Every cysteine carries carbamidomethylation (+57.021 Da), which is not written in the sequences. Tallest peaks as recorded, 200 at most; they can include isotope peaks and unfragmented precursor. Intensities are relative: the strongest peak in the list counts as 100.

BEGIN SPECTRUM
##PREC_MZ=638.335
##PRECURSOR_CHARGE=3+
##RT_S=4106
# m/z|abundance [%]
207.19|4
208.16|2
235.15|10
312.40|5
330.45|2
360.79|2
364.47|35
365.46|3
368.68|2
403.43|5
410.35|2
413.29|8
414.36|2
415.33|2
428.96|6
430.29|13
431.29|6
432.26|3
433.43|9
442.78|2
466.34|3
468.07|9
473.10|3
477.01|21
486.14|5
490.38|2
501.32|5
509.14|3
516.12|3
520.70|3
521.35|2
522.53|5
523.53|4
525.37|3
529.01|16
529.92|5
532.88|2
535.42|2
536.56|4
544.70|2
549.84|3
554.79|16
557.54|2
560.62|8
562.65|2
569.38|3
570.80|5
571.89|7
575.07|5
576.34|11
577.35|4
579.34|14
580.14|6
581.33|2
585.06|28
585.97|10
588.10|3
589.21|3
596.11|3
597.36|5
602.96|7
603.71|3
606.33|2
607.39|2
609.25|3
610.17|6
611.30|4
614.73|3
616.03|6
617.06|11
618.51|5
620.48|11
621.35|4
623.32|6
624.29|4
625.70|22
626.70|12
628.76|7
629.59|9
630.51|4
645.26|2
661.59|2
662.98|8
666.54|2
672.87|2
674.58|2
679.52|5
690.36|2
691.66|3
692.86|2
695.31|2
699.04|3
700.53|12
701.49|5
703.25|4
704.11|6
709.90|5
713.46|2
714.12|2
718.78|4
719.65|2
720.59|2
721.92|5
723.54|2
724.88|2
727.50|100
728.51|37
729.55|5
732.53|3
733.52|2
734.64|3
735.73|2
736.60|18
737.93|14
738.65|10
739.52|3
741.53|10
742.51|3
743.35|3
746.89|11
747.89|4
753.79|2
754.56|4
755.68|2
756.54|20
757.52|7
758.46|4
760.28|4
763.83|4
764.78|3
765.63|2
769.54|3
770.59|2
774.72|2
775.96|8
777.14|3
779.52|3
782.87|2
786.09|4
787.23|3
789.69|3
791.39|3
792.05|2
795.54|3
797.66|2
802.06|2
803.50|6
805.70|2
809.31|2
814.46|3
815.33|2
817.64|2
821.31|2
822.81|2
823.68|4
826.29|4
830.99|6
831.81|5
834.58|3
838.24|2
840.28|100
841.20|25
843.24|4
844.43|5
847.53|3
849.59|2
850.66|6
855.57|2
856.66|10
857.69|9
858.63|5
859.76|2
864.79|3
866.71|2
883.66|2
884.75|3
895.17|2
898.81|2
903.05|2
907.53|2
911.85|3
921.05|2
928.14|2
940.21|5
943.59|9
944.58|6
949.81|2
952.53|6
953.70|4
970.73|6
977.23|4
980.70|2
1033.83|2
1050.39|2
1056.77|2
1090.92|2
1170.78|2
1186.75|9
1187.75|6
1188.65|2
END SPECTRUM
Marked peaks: {"430.29": "y4", "501.32": "y5", "727.50": "y7", "364.47": "y7++", "856.66": "y8", "943.59": "y9", "529.01": "y10++", "579.34": "y11++", "840.28": "y16++", "235.15": "b2", "433.43": "b4", "756.54": "b7", "970.73": "b9", "1186.75": "b11", "413.29": "y4-NH3", "477.01": "b9-H2O++", "585.06": "b11-H2O++", "414.36": "y4-NH3 isotope", "728.51": "y7 isotope", "757.52": "b7 isotope", "944.58": "y9 isotope", "1187.75": "b11 isotope"}
Shortlist:
1. SFPTPLLTLSEPEAPEGK (confidence 99%)
Monoisotopic mass: 1911.9830 Da
Matched intensity: 39%
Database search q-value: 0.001

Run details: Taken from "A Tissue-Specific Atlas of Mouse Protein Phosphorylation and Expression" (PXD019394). Organism(s): Mus musculus. Recorded for this sample: run type: fraction series; material: brain; extract: whole proteome, in-gel tryptic digest; fraction: 4. Enzyme: trypsin. These are CID spectra acquired on LTQ Orbitrap. Fragment m/z values are accurate only to about 0.5.